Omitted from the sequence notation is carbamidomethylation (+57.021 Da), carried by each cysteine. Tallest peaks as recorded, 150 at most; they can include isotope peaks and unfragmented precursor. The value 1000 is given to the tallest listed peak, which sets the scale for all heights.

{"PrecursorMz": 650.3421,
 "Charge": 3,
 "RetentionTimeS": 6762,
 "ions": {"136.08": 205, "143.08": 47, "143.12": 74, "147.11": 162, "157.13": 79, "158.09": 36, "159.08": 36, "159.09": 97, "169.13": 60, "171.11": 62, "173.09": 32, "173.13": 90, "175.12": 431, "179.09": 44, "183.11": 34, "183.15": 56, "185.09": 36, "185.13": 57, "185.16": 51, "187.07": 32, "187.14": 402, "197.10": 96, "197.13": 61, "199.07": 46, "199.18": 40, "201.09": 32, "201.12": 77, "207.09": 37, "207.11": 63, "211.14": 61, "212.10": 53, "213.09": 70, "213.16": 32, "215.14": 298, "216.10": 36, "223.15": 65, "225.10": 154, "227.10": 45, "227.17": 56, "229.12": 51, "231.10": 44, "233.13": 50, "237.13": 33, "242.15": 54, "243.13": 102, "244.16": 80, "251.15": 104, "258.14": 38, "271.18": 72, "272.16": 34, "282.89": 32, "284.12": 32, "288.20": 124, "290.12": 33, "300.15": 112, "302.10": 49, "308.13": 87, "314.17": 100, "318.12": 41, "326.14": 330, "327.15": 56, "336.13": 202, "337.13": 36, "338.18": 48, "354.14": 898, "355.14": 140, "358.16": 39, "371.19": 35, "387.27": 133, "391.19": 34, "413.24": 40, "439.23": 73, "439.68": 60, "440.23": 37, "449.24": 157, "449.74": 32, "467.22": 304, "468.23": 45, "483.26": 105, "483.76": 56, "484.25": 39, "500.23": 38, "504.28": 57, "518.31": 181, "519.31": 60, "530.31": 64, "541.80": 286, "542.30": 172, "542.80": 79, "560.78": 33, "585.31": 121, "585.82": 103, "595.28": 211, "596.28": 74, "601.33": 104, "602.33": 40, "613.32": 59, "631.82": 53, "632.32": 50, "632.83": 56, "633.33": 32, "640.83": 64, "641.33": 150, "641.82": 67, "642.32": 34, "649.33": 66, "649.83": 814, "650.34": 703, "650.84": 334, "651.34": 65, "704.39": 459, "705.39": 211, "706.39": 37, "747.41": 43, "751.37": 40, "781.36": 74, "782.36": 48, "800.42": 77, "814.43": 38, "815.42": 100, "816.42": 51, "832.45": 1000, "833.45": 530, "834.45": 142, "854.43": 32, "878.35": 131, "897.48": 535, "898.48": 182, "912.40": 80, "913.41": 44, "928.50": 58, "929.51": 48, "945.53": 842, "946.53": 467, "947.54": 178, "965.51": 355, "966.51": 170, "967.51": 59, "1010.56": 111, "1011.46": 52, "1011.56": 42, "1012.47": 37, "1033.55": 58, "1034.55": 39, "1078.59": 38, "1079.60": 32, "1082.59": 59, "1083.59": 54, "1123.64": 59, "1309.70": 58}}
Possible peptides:
1) AALGSGLDGEIPNLHLTDR (90%)
PTMs: none
Formula: C83H137N25O29
Monoisotopic mass: 1948.0014 Da
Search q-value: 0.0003
Source protein: CCR4-NOT transcription complex subunit 3 (CNOT3, A0A671XJ02)
Taxon: Sparus aurata
Stretches of unproven order: L3-D8, G9-E10, P12-L14, T17-D18
What each peak is:
ion	m/z
b(2)	143.08
y(1)-NH3	158.09
y(1)	175.12
y(3)	391.19
b(6)-H2O	439.23
b(6)-H2O isotope	440.23
y(8)²⁺	483.26
y(8)²⁺ isotope	483.76
y(4)	504.28
y(11)²⁺	632.83
y(11)²⁺ isotope	633.33
y(5)	641.33
precursor³⁺	650.34
y(8)	965.51
y(8) isotope	966.51
y(8) 2nd isotope	967.51
y(9)	1078.59
y(9) isotope	1079.60

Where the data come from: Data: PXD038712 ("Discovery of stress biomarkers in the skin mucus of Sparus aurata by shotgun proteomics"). Taxonomy: Sparus aurata. Experimental condition: material: skin mucus; treatment: repeated net-handling. The peptides come from proteins digested with trypsin. The peptides were measured on Q Exactive.